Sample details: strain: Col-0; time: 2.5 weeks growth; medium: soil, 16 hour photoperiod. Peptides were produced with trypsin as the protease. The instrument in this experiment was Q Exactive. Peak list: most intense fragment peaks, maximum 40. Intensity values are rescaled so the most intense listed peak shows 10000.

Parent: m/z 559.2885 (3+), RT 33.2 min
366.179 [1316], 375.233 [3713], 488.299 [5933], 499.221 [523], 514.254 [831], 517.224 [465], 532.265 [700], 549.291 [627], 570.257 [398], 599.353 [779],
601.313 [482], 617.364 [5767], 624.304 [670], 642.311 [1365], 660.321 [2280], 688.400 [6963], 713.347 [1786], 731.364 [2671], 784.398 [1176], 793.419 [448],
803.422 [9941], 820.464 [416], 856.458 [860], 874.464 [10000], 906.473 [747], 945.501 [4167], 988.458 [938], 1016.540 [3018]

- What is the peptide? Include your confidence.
    LTSETQAAADAELISR | 99%

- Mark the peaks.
  375.23 y3, 617.36 y5, 688.40 y6, 803.42 y7, 874.46 y8, 945.50 y9, 1016.54 y10, 532.27 b5, 660.32 b6, 731.36 b7, 988.46 b10, 599.35 y5-H2O, 856.46 y8-H2O, 514.25 b5-H2O, 642.31 b6-H2O, 713.35 b7-H2O

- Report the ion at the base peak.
  The peak at m/z 874.464 is the ion y8, which here means the last 8 residues (ADAELISR), charge 1+.

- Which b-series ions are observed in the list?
  b5, b6, b7 and b10.

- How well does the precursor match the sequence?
  With a calculated m/z of 559.2881, the error comes to +0.7 ppm.

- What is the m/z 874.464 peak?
  mz=874.464; ion=y8; description=the last 8 residues (ADAELISR), charge 1+